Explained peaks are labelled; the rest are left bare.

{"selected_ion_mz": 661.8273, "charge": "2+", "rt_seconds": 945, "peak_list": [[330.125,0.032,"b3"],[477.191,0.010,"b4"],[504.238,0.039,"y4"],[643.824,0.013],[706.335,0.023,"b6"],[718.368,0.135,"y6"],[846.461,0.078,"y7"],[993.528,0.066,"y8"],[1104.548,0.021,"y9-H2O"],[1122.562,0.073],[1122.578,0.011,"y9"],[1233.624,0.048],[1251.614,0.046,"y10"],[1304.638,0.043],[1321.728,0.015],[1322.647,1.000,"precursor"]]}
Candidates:
#1 AEEFKTIEEAR (almost certain)
Mods: none
Calculated monoisotopic mass: 1321.6514 Da
Bonds covered: 7 of 10
Observed mass: 1321.640 Da

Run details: The digest was prepared with trypsin.